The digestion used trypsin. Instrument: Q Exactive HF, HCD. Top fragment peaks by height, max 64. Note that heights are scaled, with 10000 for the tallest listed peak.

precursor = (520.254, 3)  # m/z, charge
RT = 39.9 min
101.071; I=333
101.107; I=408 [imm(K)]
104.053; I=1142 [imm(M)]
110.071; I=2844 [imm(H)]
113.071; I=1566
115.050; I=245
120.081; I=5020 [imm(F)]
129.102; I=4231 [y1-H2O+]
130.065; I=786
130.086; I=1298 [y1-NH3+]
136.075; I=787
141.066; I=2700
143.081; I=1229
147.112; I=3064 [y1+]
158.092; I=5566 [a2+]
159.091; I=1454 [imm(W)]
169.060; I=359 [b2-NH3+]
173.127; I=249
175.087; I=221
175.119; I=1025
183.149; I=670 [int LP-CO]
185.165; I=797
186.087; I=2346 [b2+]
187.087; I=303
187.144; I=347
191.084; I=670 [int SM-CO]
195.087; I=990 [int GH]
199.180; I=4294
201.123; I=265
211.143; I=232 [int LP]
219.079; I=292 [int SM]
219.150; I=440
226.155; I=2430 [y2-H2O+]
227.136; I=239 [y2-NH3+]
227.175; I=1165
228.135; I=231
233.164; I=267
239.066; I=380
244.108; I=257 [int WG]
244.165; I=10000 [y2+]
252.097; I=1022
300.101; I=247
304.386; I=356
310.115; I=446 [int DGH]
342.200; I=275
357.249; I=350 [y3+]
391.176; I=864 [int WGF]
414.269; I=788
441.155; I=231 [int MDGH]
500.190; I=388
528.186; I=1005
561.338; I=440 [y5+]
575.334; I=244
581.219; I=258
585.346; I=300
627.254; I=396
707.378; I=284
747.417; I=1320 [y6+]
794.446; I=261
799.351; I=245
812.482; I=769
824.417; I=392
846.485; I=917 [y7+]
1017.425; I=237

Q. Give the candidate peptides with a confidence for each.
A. NASMDGHVWGFLPK, very strong

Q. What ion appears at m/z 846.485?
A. At m/z 846.485 the ion is y7+, which denotes the last 7 residues (VWGFLPK), charge 1+.

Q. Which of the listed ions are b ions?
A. b2.

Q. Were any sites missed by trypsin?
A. No, none.